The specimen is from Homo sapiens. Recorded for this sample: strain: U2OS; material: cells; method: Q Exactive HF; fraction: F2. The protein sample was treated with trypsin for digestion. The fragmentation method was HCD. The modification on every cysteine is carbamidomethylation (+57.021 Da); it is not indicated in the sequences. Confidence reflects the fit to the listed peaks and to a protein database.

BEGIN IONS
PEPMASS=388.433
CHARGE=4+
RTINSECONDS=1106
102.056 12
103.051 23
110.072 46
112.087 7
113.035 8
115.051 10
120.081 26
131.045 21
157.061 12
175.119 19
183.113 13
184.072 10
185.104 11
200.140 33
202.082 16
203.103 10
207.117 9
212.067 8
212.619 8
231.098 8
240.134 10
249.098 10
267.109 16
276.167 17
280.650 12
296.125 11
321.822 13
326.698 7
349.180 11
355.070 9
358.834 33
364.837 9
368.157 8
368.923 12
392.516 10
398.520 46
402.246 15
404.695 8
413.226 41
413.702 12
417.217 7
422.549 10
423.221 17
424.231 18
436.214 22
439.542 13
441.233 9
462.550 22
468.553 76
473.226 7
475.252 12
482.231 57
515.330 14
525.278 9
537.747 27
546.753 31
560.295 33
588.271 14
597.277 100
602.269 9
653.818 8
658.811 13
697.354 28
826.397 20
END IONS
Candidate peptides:
1. [Carbamyl]-SNLTEHEHFHTR, probability 0.99
Modifications: carbamylation on the N-terminus; Intensity explained: 60%; From protein: Zinc finger protein OZF (ZNF146, Q15072); Location: 29-40; Species: Homo sapiens; Precursor neutral mass: 1549.703 Da; Residues the ladder does not order: none
Peak annotations: 175.119 -> y1, 276.167 -> y2, 413.226 -> y3, 207.117 -> y3(2+), 560.295 -> y4, 280.650 -> y4(2+), 697.354 -> y5, 349.180 -> y5(2+), 826.397 -> y6, 413.702 -> y6(2+), 482.231 -> y7(2+), 321.822 -> y7(3+), 546.753 -> y8(2+), 364.837 -> y8(3+), 597.277 -> y9(2+), 398.520 -> y9(3+), 653.818 -> y10(2+), 436.214 -> y10(3+), 131.045 -> b1, 404.695 -> y6-H2O(2+), 473.226 -> y7-H2O(2+), 537.747 -> y8-H2O(2+), 103.051 -> a1, 203.103 -> int TE-CO, 231.098 -> int TE, 249.098 -> int EH-H2O, 267.109 -> int EH, 368.157 -> int TEH, 102.056 -> imm(E), 110.072 -> imm(H), 112.087 -> imm(R-NH3), 120.081 -> imm(F)